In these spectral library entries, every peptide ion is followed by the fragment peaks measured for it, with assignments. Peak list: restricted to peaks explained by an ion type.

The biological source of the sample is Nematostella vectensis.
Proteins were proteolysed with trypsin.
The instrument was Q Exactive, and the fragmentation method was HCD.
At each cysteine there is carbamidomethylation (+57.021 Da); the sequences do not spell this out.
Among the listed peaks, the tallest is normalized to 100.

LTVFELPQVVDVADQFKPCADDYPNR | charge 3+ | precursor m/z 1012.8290
215.139  12 [b2];
219.149  8 [internal VF-CO];
226.118  18 [internal PQ];
243.135  3 [internal EL];
247.144  11 [internal VF];
249.124  3 [internal FE-CO];
277.118  20 [internal FE];
296.197  29 [b3-H2O];
314.205  6 [b3];
325.187  16 [internal PQV];
330.181  3 [internal TVF-H2O];
348.192  5 [internal TVF];
376.187  14 [internal VFE];
386.215  12 [y3];
390.202  17 [internal FEL];
424.257  10 [internal PQVV];
433.280  4 [a4];
461.276  5 [b4];
477.234  10 [internal TVFE];
489.271  4 [internal VFEL];
539.279  15 [internal PQVVD];
549.278  56 [y4];
562.324  5 [a5];
572.308  23 [b5-H2O];
590.318  14 [b5];
638.355  5 [internal PQVVDV];
664.304  18 [y5];
675.408  3 [a6];
685.393  10 [b6-H2O];
703.406  4 [b6];
848.872  3 [y14^2];
850.368  4 [y7];
898.406  7 [y15^2];
955.921  5 [y16^2];
956.417  6 [y16^2 13C];
1005.453  12 [y17^2];
1054.989  8 [y18^2];
1107.451  60 [y9];
1119.023  4 [y19^2];
1158.542  4 [y20-H2O^2];
1167.545  100 [y20^2];
1224.092  17 [y21^2];
1235.548  12 [y10];
1280.105  4 [y22-NH3^2];
1288.610  12 [y22^2];
1362.147  11 [y23^2];
1382.616  8 [y11];
1493.645  4 [y12-NH3];
1510.675  11 [y12];
1625.713  7 [y13];
1696.734  11 [y14];
1795.810  5 [y15];
1910.830  5 [y16];
2009.913  4 [y17]
Certainty: 99%

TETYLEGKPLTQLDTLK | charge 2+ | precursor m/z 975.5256
136.075  6 [immonium Y];
147.113  21 [y1];
231.097  35 [b2];
312.156  16 [internal LDT-H2O];
314.134  23 [b3-H2O];
330.166  24 [internal LDT];
332.145  25 [b3];
361.245  17 [y3];
378.202  5 [internal TYL];
476.271  11 [y4];
477.199  21 [b4-H2O];
495.207  6 [b4];
589.355  6 [y5];
590.282  11 [b5-H2O];
608.296  14 [b5];
681.347  5 [b12^2];
719.324  6 [b6-H2O];
737.338  5 [b6];
794.362  4 [b7];
860.477  16 [y15^2];
967.002  12 [p-NH3^2];
1028.599  100 [y9];
1156.692  5 [y10];
1213.717  30 [y11];
1342.760  23 [y12];
1455.849  12 [y13]
Certainty: 99%

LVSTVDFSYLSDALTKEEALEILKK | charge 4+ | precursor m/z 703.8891
201.123  13 [internal TV];
203.066  5 [internal SD];
207.113  4 [internal FS-CO];
213.160  60 [b2];
215.102  11 [internal VD];
215.139  4 [internal LT];
223.107  9 [internal SY-CO];
225.123  6 [internal LE-H2O];
230.150  7 [internal TK];
235.107  19 [internal FS];
242.186  13 [internal LK];
243.134  5 [internal LE];
251.102  6 [internal SY];
257.198  6 [y2-H2O];
263.103  8 [internal DF];
274.103  7 [internal SDA];
275.208  23 [y2];
300.194  6 [b3];
316.149  11 [internal TVD];
332.124  8 [internal DFS-H2O];
350.134  8 [internal DFS];
362.171  5 [internal VDF];
383.231  8 [b4-H2O];
387.185  8 [internal KEE];
388.291  14 [y3];
403.183  21 [internal STVD];
501.376  14 [y4];
600.864  5 [y10^2];
615.337  7 [b6];
630.417  11 [y5];
651.394  9 [y11^2];
707.930  13 [y12^2];
743.442  24 [y13^2];
800.961  24 [y14^2];
814.543  10 [y7];
831.425  8 [b8-H2O];
835.470  6 [y15-H2O^2];
844.476  100 [y15^2];
849.426  5 [b8];
892.019  7 [y16-H2O^2];
901.017  68 [y16^2];
943.582  10 [y8];
982.552  53 [y17^2];
991.486  10 [b18-NH3^2];
994.487  5 [b9-H2O];
1017.062  7 [y18-H2O^2];
1026.067  71 [y18^2];
1072.626  20 [y9];
1099.601  38 [y19^2];
1148.104  8 [y20-H2O^2];
1157.115  77 [y20^2];
1200.729  13 [y10];
1206.654  27 [y21^2];
1300.676  6 [y23^2];
1301.763  16 [y11];
1414.854  7 [y12];
1485.890  5 [y13]
Certainty: 99%